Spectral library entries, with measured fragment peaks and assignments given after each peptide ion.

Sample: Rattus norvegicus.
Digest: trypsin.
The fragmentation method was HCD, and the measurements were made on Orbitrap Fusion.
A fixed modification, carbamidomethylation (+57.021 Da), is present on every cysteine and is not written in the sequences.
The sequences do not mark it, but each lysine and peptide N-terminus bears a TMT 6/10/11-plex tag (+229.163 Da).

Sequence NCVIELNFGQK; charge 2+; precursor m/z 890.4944
120.080 (6%) immonium F, 136.075 (8%), 158.092 (7%)
175.119 (17%), 186.153 (4%), 187.107 (4%)
188.159 (7%), 199.071 (3%), 206.092 (5%)
230.170 (57%) intact tag, 256.092 (8%), 270.108 (4%)
273.212 (6%), 283.143 (5%), 301.207 (8%)
321.155 (11%), 338.182 (3%), 344.213 (12%) b1
358.229 (3%), 362.236 (5%), 365.239 (6%)
369.177 (4%), 376.276 (9%) y1, 426.198 (4%)
447.776 (6%), 468.223 (3%), 476.249 (14%) a2
483.769 (100%), 485.250 (8%), 492.282 (5%)
504.243 (26%) b2, 504.334 (4%) y2, 506.281 (4%)
533.801 (6%), 534.301 (10%), 547.798 (33%)
561.356 (5%) y3, 575.317 (12%) a3, 583.335 (11%)
583.836 (16%), 597.334 (11%), 597.834 (12%)
603.312 (19%) b3, 646.866 (5%), 647.367 (7%)
666.329 (8%), 708.423 (5%) y4, 716.395 (9%) b4
737.366 (6%), 772.357 (4%), 808.404 (7%)
809.406 (10%), 812.411 (8%), 843.398 (4%)
845.438 (11%) b5, 937.462 (4%), 942.466 (10%)
958.521 (4%) b6, 966.527 (9%), 1072.567 (4%) b7
1095.586 (5%), 1197.550 (5%), 1198.552 (7%)
1312.640 (4%)
Estimated probability: 0.99

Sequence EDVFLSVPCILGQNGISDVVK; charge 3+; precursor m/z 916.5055
120.081 (15%) immonium F, 143.118 (3%), 167.081 (10%)
169.061 (3%), 172.071 (3%) NG internal, 183.113 (4%)
186.087 (4%) GQ internal, 188.159 (3%), 230.096 (25%) PC-CO internal
230.170 (35%) intact tag, 246.127 (6%), 258.091 (73%) PC internal
280.165 (11%), 283.104 (5%), 285.156 (5%) NGI internal
299.171 (3%) LGQ internal, 300.130 (3%) GQN internal, 302.135 (3%) SDV internal
330.181 (6%), 331.218 (3%) a1, 340.125 (4%)
343.180 (7%), 351.166 (4%), 357.153 (4%) GQNG internal
359.214 (11%) b1, 368.193 (4%), 371.175 (35%) PCI internal
376.276 (69%) y1, 408.188 (4%), 425.215 (4%)
451.745 (8%), 456.263 (4%), 470.237 (3%)
474.240 (71%) b2, 475.345 (46%) y2, 484.259 (7%) PCIL internal
545.314 (9%) a3, 558.308 (3%), 573.309 (67%) b3
574.413 (35%) y3, 689.440 (14%) y4, 692.382 (14%) a4
710.428 (3%), 720.377 (81%) b4, 776.472 (48%) y5
805.466 (10%) a5, 833.461 (52%) b5, 889.557 (5%) y6
890.481 (4%), 892.499 (9%) a6, 902.483 (100%) b6-H2O
920.493 (66%) b6, 946.577 (16%) y7, 973.554 (6%)
991.567 (10%) a7, 1001.550 (42%) b7-H2O, 1019.562 (22%) b7
1060.620 (10%) y8, 1171.650 (3%) y9-NH3, 1185.634 (4%)
1228.676 (3%) y10-NH3, 1245.700 (9%) y10, 1276.648 (4%) b9
1358.788 (3%) y11
Estimated probability: 0.99

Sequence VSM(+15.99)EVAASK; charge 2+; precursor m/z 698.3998
171.076 (2%), 173.149 (3%), 175.156 (1%)
176.159 (3%), 181.599 (2%), 186.153 (3%)
188.159 (3%), 230.170 (63%) intact tag, 230.177 (3%)
235.074 (1%), 248.180 (2%), 287.228 (5%)
300.119 (2%), 301.243 (28%) a1, 302.251 (1%)
329.239 (22%) b1, 346.266 (3%), 364.117 (2%) SM(+15.99)E internal
376.276 (13%) y1, 388.276 (10%) a2, 399.188 (1%)
416.271 (12%) b2, 463.308 (17%) y2, 471.313 (2%)
499.308 (7%) b3-CH4SO, 516.335 (1%) y3-H2O, 534.345 (16%) y3
574.340 (3%), 600.356 (6%), 601.388 (3%)
603.367 (1%), 605.382 (20%) y4, 609.366 (2%)
623.383 (19%), 628.351 (25%) b4-CH4SO, 645.377 (2%)
657.395 (5%), 666.401 (100%) p-CH4SO^2+, 673.408 (4%)
690.889 (5%), 692.349 (4%) b4, 704.451 (11%) y5
727.419 (15%) b5-CH4SO, 758.461 (1%), 791.418 (2%) b5
798.457 (16%) b6-CH4SO, 815.483 (3%) y6-H2O, 830.495 (1%)
833.493 (6%) y6, 862.456 (2%) b6, 869.493 (11%) b7-CH4SO
890.515 (10%), 916.531 (7%) y7-CH4SO, 956.525 (5%) b8-CH4SO
974.537 (3%), 985.522 (2%), 1003.562 (21%) y8-CH4SO
1088.632 (1%), 1102.631 (6%), 1156.652 (2%)
1173.670 (14%), 1174.666 (16%), 1176.678 (9%)
1177.674 (12%)
Estimated probability: 0.99

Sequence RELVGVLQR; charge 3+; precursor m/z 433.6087
120.081 (51%), 155.118 (1%), 157.134 (1%)
158.092 (1%) y1-NH3, 169.061 (1%), 170.121 (5%)
173.150 (4%), 175.119 (8%) y1, 175.156 (2%)
176.160 (4%), 176.166 (1%), 183.113 (8%)
193.639 (2%) b1^2+, 197.129 (1%), 219.149 (3%)
230.170 (25%) intact tag, 242.150 (1%), 243.655 (3%)
244.163 (6%), 254.150 (2%), 257.653 (4%)
258.161 (4%) b2^2+, 269.125 (1%), 286.151 (2%) y2-NH3
288.203 (1%), 293.190 (14%), 300.706 (2%)
303.178 (2%) y2, 314.703 (1%) b3^2+, 339.235 (16%)
350.240 (3%), 366.227 (3%), 367.230 (100%)
369.246 (2%), 376.277 (2%), 378.751 (1%)
382.209 (1%), 392.748 (7%) b5^2+, 399.236 (1%) y3-NH3
413.579 (1%), 416.262 (4%) y3, 428.285 (8%)
442.282 (3%) b6^2+, 459.265 (2%), 470.293 (2%)
470.311 (1%), 486.303 (15%), 498.288 (9%) b2-NH3
513.295 (1%), 514.298 (49%), 515.330 (1%) y4
572.352 (9%) y5, 583.377 (1%), 585.372 (4%)
611.372 (4%) b3-NH3, 613.367 (10%), 671.420 (2%) y6
684.404 (2%), 767.462 (2%) b5-NH3, 784.492 (3%) b5
855.561 (2%) a6, 883.557 (1%) b6
Estimated probability: 0.99

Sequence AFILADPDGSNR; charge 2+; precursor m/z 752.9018
120.081 (4%) immonium F, 158.092 (4%) y1-NH3, 159.092 (2%)
173.149 (2%), 175.119 (13%) y1, 175.156 (2%)
186.153 (4%), 188.159 (6%), 212.103 (2%)
213.087 (4%) DP internal, 229.166 (2%), 230.170 (57%) intact tag
230.176 (3%), 233.165 (3%) FI-CO internal, 248.181 (3%)
254.124 (2%), 255.109 (5%), 261.159 (2%) FI internal
270.108 (4%) PDG internal, 272.135 (9%) y2-NH3, 273.212 (22%) a1
289.161 (4%) y2, 300.156 (2%) LAD internal, 301.207 (41%) b1
305.679 (2%), 339.130 (2%), 342.141 (3%)
357.140 (4%) PDGS internal, 359.168 (2%) y3-NH3, 365.239 (4%)
376.276 (9%), 399.162 (3%), 408.151 (3%)
415.205 (4%) y4-H2O, 416.189 (8%), 420.281 (15%) a2
433.215 (93%) y4, 448.276 (49%) b2, 471.183 (4%) PDGSN internal
485.210 (2%), 488.209 (3%), 507.316 (2%)
531.216 (3%) y5-NH3, 533.365 (12%) a3, 561.360 (36%) b3
583.295 (2%), 585.262 (3%), 611.243 (2%)
627.285 (5%) y6-H2O, 628.269 (12%) y6-NH3, 645.295 (100%) y6
674.444 (20%) b4, 743.293 (3%) y7-NH3, 743.943 (5%)
745.481 (9%) b5, 763.865 (2%), 831.357 (2%) y8
860.508 (34%) b6, 944.442 (4%) y9, 1072.588 (2%) b8
1204.593 (4%) y11, 1275.625 (2%), 1346.672 (4%)
1350.670 (2%)
Estimated probability: 0.99